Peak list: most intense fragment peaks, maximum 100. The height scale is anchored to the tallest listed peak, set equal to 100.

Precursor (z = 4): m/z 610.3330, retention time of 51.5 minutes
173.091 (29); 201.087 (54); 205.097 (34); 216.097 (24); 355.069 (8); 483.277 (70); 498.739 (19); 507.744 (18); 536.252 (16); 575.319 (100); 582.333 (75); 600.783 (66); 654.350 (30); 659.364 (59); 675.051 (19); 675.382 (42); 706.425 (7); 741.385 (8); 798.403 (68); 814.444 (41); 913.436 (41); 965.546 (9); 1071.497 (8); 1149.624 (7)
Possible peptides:
1. AESQPVAKPAAAPAPSPASKPAAAPR 90%
PTMs: none; Theoretical neutral mass: 2437.3078 Da; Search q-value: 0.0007; Source protein: Chemotaxis protein CheA (cheA, Q88EW4); Taxon: Pseudomonas putida; Observed mass: 2437.303 Da; Order taken from the database: A1-E2, S3-Q4, P5-K8, P9-A12, P13-A14, P15-S16, P17-K20, P21-R26
Labelled peaks: y6 = 582.333, y10 = 965.546, y10++ = 483.277, y12 = 1149.624, y12++ = 575.319, y14++ = 659.364, y18++ = 814.444, y22+++ = 675.051, b2 = 201.087, a2 = 173.091, int SQ = 216.097, y22+++ M+1 = 675.382

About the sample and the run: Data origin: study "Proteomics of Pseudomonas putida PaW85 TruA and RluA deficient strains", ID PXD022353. Sampled organism(s): Pseudomonas putida KT2440. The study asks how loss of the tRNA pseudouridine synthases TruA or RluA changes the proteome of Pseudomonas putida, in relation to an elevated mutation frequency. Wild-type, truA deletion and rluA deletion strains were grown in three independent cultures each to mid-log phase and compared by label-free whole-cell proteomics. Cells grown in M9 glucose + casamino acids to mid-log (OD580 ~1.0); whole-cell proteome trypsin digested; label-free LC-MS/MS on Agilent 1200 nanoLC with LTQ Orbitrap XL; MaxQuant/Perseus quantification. Cleavage enzyme: trypsin. Recorded on LTQ Orbitrap XL.